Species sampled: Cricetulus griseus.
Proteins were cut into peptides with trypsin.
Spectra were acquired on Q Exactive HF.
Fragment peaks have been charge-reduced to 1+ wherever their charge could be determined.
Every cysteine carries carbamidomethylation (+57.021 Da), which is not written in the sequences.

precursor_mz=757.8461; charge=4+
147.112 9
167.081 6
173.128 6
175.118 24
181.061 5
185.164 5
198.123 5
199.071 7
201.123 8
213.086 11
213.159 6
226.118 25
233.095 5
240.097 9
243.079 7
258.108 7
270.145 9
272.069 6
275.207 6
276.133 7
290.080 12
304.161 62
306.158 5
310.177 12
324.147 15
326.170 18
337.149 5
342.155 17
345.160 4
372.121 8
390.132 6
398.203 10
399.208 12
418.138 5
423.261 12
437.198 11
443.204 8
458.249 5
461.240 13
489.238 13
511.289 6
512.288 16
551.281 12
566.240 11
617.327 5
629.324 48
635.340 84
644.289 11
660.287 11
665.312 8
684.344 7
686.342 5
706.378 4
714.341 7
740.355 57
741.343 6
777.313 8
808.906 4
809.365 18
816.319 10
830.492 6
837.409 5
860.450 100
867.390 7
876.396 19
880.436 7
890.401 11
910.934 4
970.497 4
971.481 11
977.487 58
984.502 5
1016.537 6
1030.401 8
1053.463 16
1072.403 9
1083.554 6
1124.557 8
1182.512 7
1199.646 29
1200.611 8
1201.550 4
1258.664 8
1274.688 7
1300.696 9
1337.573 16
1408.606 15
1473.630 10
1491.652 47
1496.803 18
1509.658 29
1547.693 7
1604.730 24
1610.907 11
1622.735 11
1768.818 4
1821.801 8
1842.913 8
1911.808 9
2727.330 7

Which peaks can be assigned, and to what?
y7 (860.450), y5 (635.340), b14-H2O (1491.652), b14 (1509.658), b15-H2O (1604.730), b16²⁺ (876.396), internal PDL (326.170), b3 (342.155), b12 (1337.573), b13 (1408.606), b3-H2O (324.147), internal PQPDL (551.281), y3 (423.261), y2 (310.177), b12-H2O²⁺ (660.287), y16²⁺ (971.481), b15 (1622.735), b7 (816.319), y1 (147.112), b17 (1911.808), b4 (443.204), b9 (1030.401), b16-H2O²⁺ (867.390), b11-H2O (1182.512), internal PQPDLY (714.341), internal CEQ (418.138), y5-H2O (617.327), y8-H2O (970.497)

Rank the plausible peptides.
GFHTEEDVDGLHATIECEQPQPDLYK (0.99)